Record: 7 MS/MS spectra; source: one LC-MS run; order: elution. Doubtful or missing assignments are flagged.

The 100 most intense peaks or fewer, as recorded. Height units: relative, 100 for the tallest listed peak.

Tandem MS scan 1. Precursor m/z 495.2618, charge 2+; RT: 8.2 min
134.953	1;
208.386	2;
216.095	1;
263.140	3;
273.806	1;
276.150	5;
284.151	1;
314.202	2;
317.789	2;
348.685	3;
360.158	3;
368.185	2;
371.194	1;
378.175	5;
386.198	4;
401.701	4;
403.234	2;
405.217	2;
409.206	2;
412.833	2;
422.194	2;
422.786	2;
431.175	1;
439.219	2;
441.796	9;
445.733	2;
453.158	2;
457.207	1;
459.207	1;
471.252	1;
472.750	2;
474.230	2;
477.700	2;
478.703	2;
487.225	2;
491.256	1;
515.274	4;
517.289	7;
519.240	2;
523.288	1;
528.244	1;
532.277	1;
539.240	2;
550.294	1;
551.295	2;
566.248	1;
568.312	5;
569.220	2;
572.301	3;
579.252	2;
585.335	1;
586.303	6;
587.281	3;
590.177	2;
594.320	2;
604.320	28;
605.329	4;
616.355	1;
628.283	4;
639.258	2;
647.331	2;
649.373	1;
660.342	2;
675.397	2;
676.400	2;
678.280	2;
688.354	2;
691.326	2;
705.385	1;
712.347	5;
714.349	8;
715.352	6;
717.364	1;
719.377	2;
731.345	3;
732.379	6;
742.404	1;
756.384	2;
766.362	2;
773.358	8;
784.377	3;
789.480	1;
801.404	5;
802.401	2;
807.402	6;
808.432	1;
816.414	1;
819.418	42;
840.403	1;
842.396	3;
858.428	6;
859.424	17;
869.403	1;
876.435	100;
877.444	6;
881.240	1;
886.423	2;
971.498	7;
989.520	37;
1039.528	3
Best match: LGSQSIQEK (99%)
Error: -10.0 ppm; Backbone bonds with an ion: 7 of 8
Assignments: internal SQ = 216.10 | y2 = 276.15 | b4-H2O = 368.19 | b4 = 386.20 | y7-NH3++ = 401.70 | y4 = 517.29 | b6-H2O = 568.31 | b6 = 586.30 | y5 = 604.32 | y5 isotope = 605.33 | y6 = 732.38 | y7-H2O = 801.40 | y7-H2O isotope = 802.40 | y7 = 819.42 | y8-H2O = 858.43 | y8-NH3 = 859.42 | y8 = 876.44 | y8 isotope = 877.44

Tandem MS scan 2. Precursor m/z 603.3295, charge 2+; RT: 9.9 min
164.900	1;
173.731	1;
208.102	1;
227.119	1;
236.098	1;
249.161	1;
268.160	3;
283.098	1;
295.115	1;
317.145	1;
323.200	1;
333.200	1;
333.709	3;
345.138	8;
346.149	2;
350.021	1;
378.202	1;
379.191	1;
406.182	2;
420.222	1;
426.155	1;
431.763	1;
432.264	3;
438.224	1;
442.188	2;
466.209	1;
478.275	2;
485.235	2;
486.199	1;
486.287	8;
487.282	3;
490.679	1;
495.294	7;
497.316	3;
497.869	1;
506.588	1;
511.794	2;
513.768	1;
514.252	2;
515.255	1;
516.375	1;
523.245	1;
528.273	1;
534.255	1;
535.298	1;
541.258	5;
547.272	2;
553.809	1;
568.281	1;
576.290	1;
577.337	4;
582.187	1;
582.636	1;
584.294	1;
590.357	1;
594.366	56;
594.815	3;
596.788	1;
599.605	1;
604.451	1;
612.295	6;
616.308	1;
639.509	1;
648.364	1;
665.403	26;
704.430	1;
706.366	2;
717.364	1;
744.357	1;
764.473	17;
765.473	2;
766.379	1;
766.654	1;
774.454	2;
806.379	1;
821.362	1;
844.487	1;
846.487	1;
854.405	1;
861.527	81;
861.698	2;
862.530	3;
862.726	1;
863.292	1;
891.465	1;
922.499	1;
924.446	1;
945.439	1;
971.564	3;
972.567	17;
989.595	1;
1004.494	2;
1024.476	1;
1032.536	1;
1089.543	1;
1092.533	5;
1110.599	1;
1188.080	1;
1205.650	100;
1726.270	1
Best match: TDQPVAPPKPR (99%)
Error: -9.9 ppm; Backbone bonds with an ion: 6 of 10
Assignments: a3 = 317.15 | b3 = 345.14 | b4 = 442.19 | y9++ = 495.29 | y4 = 497.32 | b5-H2O = 523.25 | b5 = 541.26 | y5-NH3 = 577.34 | y5 = 594.37 | precursor-NH3++ = 594.82 | b6 = 612.30 | y6 = 665.40 | y7 = 764.47 | y7 isotope = 765.47 | y8 = 861.53 | y8 isotope = 862.53 | precursor = 1205.65

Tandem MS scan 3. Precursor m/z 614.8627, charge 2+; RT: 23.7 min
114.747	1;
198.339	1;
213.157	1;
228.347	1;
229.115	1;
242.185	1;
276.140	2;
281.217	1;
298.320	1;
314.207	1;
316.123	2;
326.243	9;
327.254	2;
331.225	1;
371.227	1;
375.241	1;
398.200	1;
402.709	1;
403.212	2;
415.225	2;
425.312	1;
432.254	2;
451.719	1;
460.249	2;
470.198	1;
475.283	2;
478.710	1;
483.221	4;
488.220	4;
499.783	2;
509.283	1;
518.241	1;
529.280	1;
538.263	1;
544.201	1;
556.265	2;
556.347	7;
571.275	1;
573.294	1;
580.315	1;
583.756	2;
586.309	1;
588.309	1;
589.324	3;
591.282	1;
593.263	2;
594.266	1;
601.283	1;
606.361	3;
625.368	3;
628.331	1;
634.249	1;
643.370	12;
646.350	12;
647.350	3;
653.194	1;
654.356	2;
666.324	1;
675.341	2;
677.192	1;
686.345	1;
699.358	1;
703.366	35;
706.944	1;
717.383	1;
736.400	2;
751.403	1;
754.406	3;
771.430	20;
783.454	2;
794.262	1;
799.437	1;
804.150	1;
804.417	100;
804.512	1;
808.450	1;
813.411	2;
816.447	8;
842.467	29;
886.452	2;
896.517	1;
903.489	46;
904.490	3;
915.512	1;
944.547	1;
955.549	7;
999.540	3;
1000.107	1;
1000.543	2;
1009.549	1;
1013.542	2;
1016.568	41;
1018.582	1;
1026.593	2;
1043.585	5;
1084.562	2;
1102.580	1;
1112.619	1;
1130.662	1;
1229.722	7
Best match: VILVTGGNTGLGK (99%)
Error: -6.4 ppm; Backbone bonds with an ion: 7 of 12
Assignments: b2 = 213.16 | internal LVT = 314.21 | b3 = 326.24 | internal LVTG = 371.23 | y9++ = 402.71 | b4 = 425.31 | y5 = 475.28 | y11-H2O++ = 499.78 | y6 = 589.32 | precursor-NH3++ = 606.36 | y7-H2O = 628.33 | y7 = 646.35 | y7 isotope = 647.35 | y8-NH3 = 686.35 | y8 = 703.37 | y9 = 804.42 | y10-NH3 = 886.45 | y10 = 903.49 | y10 isotope = 904.49 | y11-NH3 = 999.54 | y11-NH3 isotope = 1000.54 | y11 = 1016.57 | y12-NH3 = 1112.62
Apparently also in the isolation window: GAFLAQSPQLAK/2 at m/z 615.84, with b5 = 460.25 | b6 = 588.31 | y6 = 643.37 | b7 = 675.34 | y7 = 771.43 | y8 = 842.47 | y9 = 955.55

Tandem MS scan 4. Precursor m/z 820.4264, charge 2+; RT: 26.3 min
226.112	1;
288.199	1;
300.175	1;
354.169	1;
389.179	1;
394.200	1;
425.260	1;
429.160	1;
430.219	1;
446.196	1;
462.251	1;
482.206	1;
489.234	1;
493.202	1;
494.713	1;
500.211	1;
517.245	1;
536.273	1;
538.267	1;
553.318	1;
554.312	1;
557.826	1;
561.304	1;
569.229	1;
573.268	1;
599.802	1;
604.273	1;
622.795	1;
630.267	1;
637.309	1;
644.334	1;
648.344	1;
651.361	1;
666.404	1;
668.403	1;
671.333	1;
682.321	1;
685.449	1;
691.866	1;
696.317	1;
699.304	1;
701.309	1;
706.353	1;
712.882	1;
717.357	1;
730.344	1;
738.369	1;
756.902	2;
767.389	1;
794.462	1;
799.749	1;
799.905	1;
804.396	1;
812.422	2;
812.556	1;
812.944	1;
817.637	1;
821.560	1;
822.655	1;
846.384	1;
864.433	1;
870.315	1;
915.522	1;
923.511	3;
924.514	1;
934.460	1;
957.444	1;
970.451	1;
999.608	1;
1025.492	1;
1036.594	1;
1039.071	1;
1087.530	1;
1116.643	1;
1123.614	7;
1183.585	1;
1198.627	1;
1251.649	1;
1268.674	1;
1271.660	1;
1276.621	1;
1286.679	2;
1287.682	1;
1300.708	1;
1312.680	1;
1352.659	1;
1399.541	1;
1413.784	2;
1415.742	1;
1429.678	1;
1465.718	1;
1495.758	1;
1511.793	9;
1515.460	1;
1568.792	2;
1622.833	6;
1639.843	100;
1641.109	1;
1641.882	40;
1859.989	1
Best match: AGPQYSIEQLQHLR (90%)
Error: -5.8 ppm; Backbone bonds with an ion: 12 of 13
Assignments: y2 = 288.20 | y3 = 425.26 | y7++ = 462.25 | b5-NH3 = 500.21 | b5 = 517.25 | y4 = 553.32 | b6 = 604.27 | y5 = 666.40 | b7 = 717.36 | y6 = 794.46 | b8 = 846.38 | y7 = 923.51 | y7 isotope = 924.51 | b9-NH3 = 957.44 | y8 = 1036.59 | b10 = 1087.53 | y9 = 1123.61 | y10-H2O = 1268.67 | y10 = 1286.68 | y10 isotope = 1287.68 | b12 = 1352.66 | b13 = 1465.72 | y12 = 1511.79 | y13 = 1568.79 | precursor = 1639.84

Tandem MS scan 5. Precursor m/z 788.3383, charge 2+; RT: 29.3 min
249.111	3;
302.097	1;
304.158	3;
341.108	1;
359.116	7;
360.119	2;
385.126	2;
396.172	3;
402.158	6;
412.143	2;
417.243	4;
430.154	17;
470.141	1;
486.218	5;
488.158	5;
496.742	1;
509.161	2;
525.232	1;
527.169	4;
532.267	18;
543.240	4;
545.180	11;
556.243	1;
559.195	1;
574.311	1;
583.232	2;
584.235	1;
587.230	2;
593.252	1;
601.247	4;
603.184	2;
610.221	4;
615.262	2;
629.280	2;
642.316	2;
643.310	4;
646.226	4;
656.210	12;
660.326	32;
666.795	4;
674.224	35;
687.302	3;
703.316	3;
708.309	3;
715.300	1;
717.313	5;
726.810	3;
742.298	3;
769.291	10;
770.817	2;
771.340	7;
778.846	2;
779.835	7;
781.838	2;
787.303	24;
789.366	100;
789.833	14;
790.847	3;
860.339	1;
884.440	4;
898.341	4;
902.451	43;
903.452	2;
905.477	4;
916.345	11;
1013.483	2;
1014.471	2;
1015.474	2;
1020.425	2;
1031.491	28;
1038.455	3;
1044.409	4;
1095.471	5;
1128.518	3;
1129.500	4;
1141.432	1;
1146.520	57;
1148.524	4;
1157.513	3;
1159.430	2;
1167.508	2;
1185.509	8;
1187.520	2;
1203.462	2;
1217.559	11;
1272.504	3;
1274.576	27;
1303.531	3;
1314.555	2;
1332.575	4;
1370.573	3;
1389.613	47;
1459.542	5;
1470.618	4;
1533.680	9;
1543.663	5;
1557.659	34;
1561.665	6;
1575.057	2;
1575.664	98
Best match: DADGADEIEQDLER (99%)
Error: -4.8 ppm; Backbone bonds with an ion: 10 of 13
Assignments: b3 = 302.10 | y2 = 304.16 | b4-H2O = 341.11 | b4 = 359.12 | b4 isotope = 360.12 | a5 = 402.16 | b5-H2O = 412.14 | y3 = 417.24 | b5 = 430.15 | internal IEQD = 486.22 | b6-H2O = 527.17 | y4 = 532.27 | b6 = 545.18 | y11-NH3++ = 629.28 | y5-H2O = 642.32 | a7 = 646.23 | b7-H2O = 656.21 | y5 = 660.33 | b7 = 674.22 | b8-H2O = 769.29 | y7-H2O = 884.44 | b9-H2O = 898.34 | y7 = 902.45 | y7 isotope = 903.45 | b9 = 916.35 | y8-H2O = 1013.48 | y8-NH3 = 1014.47 | y8-NH3 isotope = 1015.47 | y8 = 1031.49 | b10 = 1044.41 | y9-H2O = 1128.52 | y9-NH3 = 1129.50 | b11-H2O = 1141.43 | y9 = 1146.52 | b11 = 1159.43 | y10 = 1217.56 | b12 = 1272.50 | y11 = 1274.58 | y12 = 1389.61 | precursor = 1575.66

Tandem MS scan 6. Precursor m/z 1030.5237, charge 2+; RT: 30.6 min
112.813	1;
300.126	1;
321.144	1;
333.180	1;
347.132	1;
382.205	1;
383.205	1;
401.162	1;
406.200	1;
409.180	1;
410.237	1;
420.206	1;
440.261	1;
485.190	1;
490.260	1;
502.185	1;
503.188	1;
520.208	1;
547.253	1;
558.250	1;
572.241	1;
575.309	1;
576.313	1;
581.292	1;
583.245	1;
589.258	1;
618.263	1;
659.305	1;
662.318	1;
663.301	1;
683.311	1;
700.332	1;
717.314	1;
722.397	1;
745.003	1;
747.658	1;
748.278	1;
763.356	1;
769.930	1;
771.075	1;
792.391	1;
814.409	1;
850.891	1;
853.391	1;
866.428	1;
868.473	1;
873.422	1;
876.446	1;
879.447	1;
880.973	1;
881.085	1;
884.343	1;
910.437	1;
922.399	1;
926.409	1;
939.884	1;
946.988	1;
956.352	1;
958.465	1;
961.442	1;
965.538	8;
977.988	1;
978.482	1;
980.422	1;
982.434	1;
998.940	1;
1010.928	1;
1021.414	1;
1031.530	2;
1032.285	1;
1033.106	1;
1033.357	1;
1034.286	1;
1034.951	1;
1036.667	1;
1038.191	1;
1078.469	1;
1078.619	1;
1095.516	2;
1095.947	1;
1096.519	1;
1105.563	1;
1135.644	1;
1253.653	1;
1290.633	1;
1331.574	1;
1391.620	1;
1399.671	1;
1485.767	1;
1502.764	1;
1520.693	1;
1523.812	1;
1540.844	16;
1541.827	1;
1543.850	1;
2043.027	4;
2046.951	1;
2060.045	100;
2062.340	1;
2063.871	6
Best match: GQGGGYPPPNGLPPPVELASR (60%)
Assignments: b4 = 300.13 | y3 = 333.18 | internal PNGL = 382.21 | b6 = 520.21 | y5 = 575.31 | internal PPPNGL = 576.31 | y14++ = 722.40 | y8 = 868.47 | y17++ = 880.97 | y9 = 965.54 | b11 = 982.43 | y10 = 1078.62 | b12 = 1095.52 | b12 isotope = 1096.52 | y11 = 1135.64 | y15-NH3 = 1523.81 | y15 = 1540.84 | precursor = 2060.05

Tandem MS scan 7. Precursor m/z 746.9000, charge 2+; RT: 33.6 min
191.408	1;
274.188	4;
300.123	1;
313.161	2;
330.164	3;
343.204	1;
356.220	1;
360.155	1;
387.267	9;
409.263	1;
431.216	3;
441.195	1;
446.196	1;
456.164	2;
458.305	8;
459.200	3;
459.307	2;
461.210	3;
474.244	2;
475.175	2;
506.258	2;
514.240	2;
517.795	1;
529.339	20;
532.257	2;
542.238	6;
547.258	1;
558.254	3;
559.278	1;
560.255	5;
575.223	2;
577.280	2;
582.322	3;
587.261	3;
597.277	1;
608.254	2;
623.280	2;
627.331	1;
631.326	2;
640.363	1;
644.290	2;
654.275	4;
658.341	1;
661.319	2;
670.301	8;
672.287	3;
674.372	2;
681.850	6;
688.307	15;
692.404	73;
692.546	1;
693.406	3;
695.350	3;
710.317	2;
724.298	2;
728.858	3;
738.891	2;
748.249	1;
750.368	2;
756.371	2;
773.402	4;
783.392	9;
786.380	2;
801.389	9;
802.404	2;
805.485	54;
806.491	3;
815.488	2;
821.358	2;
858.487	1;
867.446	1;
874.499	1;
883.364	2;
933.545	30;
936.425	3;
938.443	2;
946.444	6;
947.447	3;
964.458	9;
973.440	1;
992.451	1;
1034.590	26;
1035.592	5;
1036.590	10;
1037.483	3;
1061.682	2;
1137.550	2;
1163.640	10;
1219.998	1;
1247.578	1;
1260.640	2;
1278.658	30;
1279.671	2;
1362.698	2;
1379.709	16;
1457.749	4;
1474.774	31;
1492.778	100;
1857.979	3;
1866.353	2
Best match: LTDETQLYAALVR (99%)
Error: -5.3 ppm; Backbone bonds with an ion: 11 of 12
Assignments: y2 = 274.19 | b3 = 330.16 | y3 = 387.27 | b4-H2O = 441.20 | y4 = 458.31 | b4 = 459.20 | y4 isotope = 459.31 | internal TQLY = 506.26 | y9++ = 517.80 | y5 = 529.34 | a5 = 532.26 | b5-H2O = 542.24 | b5 = 560.26 | y10++ = 582.32 | y11-NH3++ = 631.33 | b6-H2O = 670.30 | y12-NH3++ = 681.85 | b6 = 688.31 | y6 = 692.40 | y6 isotope = 693.41 | a7 = 773.40 | b7-H2O = 783.39 | b7 = 801.39 | y7 = 805.49 | y7 isotope = 806.49 | y8 = 933.55 | b8-H2O = 946.44 | b8-H2O isotope = 947.45 | b8 = 964.46 | y9 = 1034.59 | y9 isotope = 1035.59 | y10 = 1163.64 | y11-H2O = 1260.64 | y11 = 1278.66 | y11 isotope = 1279.67 | y12-NH3 = 1362.70 | y12 = 1379.71

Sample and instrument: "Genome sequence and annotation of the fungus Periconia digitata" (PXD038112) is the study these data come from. The analysed material came from Periconia digitata. Recorded for this sample: strain: Y3 (CNCM I-4278); material: mycelium. For digestion, trypsin was used. The instrument used was timsTOF Pro.